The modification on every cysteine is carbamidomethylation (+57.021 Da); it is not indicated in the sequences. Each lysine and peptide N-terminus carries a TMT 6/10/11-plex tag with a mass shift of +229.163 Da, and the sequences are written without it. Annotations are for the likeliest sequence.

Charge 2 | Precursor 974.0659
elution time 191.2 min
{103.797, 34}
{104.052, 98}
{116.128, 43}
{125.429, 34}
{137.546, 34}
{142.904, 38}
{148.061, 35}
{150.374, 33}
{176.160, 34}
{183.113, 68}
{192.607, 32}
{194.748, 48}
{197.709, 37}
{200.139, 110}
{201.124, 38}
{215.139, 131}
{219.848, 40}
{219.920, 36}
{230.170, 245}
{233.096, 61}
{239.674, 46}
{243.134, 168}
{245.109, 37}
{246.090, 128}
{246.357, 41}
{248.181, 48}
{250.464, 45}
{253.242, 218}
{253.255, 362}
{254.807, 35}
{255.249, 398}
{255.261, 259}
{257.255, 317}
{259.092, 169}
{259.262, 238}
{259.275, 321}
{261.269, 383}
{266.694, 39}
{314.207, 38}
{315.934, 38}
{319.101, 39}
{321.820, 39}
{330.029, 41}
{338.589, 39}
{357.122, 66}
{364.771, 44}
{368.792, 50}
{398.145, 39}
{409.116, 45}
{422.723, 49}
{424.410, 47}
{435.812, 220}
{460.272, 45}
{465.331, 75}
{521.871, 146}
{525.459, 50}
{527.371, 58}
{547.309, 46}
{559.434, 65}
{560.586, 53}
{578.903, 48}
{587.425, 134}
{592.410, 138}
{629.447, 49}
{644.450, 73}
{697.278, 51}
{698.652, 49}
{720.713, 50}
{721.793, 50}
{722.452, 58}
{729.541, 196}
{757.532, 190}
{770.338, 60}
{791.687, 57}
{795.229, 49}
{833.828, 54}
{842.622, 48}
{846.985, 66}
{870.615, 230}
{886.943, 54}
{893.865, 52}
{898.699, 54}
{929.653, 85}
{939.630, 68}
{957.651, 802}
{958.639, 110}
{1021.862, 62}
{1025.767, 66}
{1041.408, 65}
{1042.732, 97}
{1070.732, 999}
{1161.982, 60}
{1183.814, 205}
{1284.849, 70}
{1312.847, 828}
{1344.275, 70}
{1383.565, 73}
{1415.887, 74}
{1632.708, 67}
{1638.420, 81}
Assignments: [(104.052, "imm(M)"), (148.061, "y1"), (230.170, "tag ion"), (259.092, "y2-H2O"), (314.207, "internal ILS"), (559.434, "a1"), (587.425, "b1"), (592.410, "b7++"), (644.450, "b2"), (722.452, "b9++"), (729.541, "a3"), (757.532, "b3"), (842.622, "a4"), (870.615, "b4"), (929.653, "a5"), (939.630, "b5-H2O"), (957.651, "b5"), (1042.732, "a6"), (1070.732, "b6"), (1183.814, "b7"), (1312.847, "b8")]
Proposed peptide: KGILSLLEMNLEE
Reliability: 99%
Modifications: only the fixed ones | Formula: C81[13C]8H153N17[15N]2O26S | Calculated mass: 1946.1164 Da | Mass error: +0.4 ppm | Share of listed intensity explained: 42% | Bond coverage: 10 of 12 | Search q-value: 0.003 | Protein: Vitellogenin (MGAL_10B083961, A0A8B6F3S5) | Precursor neutral mass: 1946.117 Da | Cleavage: one end was not made by the enzyme

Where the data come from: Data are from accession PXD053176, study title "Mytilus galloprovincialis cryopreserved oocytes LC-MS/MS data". Derived from Mytilus galloprovincialis. Recorded for this sample: material: oocytes; multiplexed conditions: seawater control, DMSO 1.5 M, ethylene glycol 1.5 M, each cryoprotectant with flash freezing or monitored slow freezing; fraction: 7. Proteins were proteolysed with trypsin. Instrument = LTQ Orbitrap Elite.